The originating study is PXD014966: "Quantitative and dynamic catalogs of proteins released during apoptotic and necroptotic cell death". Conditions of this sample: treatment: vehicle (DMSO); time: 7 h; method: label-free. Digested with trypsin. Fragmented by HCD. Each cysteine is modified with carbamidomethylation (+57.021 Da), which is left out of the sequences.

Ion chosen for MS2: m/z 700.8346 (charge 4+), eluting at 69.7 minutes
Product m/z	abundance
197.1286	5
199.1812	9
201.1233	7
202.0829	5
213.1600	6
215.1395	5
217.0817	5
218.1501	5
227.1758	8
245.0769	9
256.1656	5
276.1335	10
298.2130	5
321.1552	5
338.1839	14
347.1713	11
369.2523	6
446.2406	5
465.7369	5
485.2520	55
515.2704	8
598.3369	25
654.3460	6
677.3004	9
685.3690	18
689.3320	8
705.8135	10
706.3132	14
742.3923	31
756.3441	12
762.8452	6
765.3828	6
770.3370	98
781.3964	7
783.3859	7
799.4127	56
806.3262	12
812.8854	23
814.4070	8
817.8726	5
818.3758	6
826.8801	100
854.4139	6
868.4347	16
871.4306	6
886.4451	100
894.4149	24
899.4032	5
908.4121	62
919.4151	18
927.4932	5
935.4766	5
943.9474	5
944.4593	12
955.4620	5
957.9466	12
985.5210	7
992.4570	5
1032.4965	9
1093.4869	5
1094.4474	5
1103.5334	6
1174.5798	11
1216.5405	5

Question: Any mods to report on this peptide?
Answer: The answer is no.

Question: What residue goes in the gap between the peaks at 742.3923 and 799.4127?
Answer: Peak-to-peak difference 57.0204; matches glycine (G), residue mass 57.0215.

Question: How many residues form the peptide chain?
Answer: 26 residues long.

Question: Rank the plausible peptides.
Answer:
* GAFAVAHEATTCHGEIYVSGGSLFYR, probability 0.99

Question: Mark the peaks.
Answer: {"201.12": "internal SL", "202.08": "internal SGG", "276.13": "b3", "321.16": "y2-NH3", "338.18": "y2", "347.17": "b4", "446.24": "b5", "485.25": "y3", "598.34": "y4", "654.35": "b7", "677.30": "b13^2", "685.37": "y5", "705.81": "b14^2", "706.31": "b14^2 iso1", "742.39": "y6", "770.34": "b15^2", "781.40": "y7-H2O", "783.39": "b8", "799.41": "y7", "817.87": "b16-H2O^2", "818.38": "b16-H2O^2 iso1", "826.88": "b16^2", "854.41": "b9", "868.43": "y8-H2O", "886.45": "y8", "899.40": "b17-H2O^2", "908.41": "b17^2", "955.46": "b10", "957.95": "b18^2", "985.52": "y9", "992.46": "b19-H2O^2", "1216.54": "b12"}

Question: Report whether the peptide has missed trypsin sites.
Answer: There are none.

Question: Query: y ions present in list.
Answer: y2, y3, y4, y5, y6, y7, y8 and y9.